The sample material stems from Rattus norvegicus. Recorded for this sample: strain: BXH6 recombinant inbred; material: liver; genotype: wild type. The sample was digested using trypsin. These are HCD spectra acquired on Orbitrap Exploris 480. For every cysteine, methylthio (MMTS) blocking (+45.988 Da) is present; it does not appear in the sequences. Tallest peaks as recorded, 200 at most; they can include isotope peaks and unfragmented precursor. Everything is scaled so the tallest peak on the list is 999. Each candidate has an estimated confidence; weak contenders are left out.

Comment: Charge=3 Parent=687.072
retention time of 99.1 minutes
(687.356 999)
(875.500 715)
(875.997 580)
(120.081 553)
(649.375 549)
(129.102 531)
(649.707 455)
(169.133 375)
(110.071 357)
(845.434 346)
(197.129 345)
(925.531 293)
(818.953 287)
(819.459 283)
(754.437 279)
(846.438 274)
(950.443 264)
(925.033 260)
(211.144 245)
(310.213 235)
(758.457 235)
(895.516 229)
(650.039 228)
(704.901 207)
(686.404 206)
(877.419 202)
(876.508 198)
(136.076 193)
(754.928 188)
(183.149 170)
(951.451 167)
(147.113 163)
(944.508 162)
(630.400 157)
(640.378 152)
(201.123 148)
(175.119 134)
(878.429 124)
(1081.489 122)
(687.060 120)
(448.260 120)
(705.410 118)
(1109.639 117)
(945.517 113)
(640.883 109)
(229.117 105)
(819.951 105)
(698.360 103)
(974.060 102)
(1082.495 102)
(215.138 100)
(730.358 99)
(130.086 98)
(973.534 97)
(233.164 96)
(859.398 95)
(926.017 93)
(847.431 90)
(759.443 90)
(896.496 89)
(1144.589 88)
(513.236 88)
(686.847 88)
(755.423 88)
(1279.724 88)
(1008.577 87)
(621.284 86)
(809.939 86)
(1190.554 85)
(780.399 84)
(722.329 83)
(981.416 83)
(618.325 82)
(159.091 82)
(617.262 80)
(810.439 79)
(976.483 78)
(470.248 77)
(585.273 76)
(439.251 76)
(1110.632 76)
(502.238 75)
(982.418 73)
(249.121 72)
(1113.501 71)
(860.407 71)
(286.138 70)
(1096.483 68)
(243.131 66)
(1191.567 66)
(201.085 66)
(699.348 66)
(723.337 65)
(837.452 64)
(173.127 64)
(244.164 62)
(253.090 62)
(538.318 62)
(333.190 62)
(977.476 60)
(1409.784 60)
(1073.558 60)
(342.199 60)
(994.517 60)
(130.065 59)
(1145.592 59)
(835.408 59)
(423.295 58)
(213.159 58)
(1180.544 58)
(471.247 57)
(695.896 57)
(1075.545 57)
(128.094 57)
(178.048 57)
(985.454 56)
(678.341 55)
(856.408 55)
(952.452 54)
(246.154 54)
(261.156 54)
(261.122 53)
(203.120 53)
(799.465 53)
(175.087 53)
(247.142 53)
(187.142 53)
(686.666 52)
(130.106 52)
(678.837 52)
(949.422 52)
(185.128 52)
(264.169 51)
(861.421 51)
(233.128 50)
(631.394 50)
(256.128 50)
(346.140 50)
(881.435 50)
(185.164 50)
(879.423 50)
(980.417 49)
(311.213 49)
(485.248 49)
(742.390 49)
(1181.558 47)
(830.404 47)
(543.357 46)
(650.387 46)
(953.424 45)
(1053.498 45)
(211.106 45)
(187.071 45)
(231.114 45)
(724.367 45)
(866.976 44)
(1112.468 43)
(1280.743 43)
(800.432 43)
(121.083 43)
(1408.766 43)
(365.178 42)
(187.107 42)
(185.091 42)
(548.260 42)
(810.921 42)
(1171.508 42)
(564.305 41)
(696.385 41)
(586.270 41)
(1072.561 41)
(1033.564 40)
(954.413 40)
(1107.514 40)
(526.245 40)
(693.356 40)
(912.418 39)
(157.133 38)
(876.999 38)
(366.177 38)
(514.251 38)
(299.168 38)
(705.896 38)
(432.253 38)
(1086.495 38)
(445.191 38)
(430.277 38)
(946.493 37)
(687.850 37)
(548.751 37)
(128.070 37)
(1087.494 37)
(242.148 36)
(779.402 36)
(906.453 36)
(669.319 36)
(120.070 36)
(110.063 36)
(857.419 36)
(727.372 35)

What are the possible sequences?
#1 IPVLEVEGLTLHQSLAIAR, confident, 99%

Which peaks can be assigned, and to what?
875.500 = y16(2+), 875.997 = y16(2+) iso1, 649.375 = y18(3+), 649.707 = y18(3+) iso1, 110.071 = imm. H, 925.531 = y17(2+) iso1, 818.953 = y15(2+), 819.459 = y15(2+) iso1, 754.437 = y14(2+), 925.033 = y17(2+), 211.144 = b2, 310.213 = b3, 758.457 = y7, 895.516 = y8, 650.039 = y18(3+) iso2, 704.901 = y13(2+), 183.149 = a2, 630.400 = y6, 640.378 = y12(2+), 175.119 = y1, 448.260 = y8(2+), 1109.639 = y10, 640.883 = y12(2+) iso1, 1279.724 = y12, 1008.577 = y9, 809.939 = y15-H2O(2+), 810.439 = y15-H2O(2+) iso1, 439.251 = y8-H2O(2+), 286.138 = VEG internal, 423.295 = b4, 471.247 = LEVE internal, 695.896 = y13-H2O(2+), 246.154 = y2, 311.213 = b3 iso1, 543.357 = y5, 866.976 = y16-NH3(2+), 1408.766 = y13, 696.385 = y13-NH3(2+), 430.277 = y4